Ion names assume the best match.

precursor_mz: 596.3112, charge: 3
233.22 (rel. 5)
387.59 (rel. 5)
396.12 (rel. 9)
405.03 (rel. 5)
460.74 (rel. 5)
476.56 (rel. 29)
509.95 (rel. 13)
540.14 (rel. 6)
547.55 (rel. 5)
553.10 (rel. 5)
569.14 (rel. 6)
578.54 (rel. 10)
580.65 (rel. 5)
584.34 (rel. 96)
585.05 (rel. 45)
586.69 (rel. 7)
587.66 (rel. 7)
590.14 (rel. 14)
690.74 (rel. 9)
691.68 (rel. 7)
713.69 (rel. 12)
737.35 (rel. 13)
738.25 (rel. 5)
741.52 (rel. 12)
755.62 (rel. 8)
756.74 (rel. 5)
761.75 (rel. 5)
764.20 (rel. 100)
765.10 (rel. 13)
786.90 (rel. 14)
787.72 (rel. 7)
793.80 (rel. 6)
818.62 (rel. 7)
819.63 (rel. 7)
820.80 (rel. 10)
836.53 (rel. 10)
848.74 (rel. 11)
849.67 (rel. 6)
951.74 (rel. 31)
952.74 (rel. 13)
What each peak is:
741.52  y6
951.74  y8 +PI
713.69  y12 2+
764.20  y13 2+ +T
509.95  y13 3+
820.80  y14 2+ +L
547.55  y14 3+
737.35  b6
836.53  b7 +V
233.22  a2
476.56  y8 2+ or b4
738.25  b6 M+1
952.74  y8 M+1
Proposed peptide: FLTNM[Oxidation]NVPINELHTK
ID confidence: almost certain
Mods: oxidation on M5 | Backbone bonds with an ion: 6 of 14 | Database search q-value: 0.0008 | Measured neutral mass: 1785.912 Da

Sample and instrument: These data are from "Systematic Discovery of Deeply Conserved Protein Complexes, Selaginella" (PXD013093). The material is from Selaginella moellendorffii. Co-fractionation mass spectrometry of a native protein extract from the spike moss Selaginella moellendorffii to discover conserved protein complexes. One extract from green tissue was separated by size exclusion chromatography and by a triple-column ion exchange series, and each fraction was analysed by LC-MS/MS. Sample conditions: run type: fraction series; material: green tissue; extract: native protein extract, size exclusion chromatography; fraction: SEC fraction 04. Protein digestion was performed with trypsin. Acquisition instrument: Orbitrap Fusion Lumos. Fragment m/z values are accurate only to about 0.5.